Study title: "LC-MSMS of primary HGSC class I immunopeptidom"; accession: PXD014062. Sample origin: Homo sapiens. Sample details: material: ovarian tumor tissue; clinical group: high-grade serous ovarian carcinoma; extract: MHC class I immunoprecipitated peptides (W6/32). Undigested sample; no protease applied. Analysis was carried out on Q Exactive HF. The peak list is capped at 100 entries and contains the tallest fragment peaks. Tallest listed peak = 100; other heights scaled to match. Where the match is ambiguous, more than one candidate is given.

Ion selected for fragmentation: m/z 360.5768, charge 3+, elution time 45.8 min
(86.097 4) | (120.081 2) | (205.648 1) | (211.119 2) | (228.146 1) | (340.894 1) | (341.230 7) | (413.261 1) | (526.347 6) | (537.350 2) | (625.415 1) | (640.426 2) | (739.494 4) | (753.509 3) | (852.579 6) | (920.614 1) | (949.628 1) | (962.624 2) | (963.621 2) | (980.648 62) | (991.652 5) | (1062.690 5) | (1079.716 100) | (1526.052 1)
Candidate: ARIPVIRRV (99%)
Chemical formula: C48H90N18O10; Calculated mass: 1078.7087 Da; Error: -0.1 ppm; Explained intensity: 62%; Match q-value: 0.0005; Protein: Integrin beta-4 (ITGB4, P16144); Position in protein: 1008-1016; Organism: Homo sapiens; Residues the ladder does not order: A1-R2, P4-V5, I6-V9
Peak identities:
immonium L/I	86.097
b2-NH3	211.119
b2	228.146
b3	341.230
y3-NH3	413.261
y4-NH3	526.347
b5	537.350
y5-NH3	625.415
y6	739.494
y7	852.579
y8-NH3	991.652
precursor	1079.716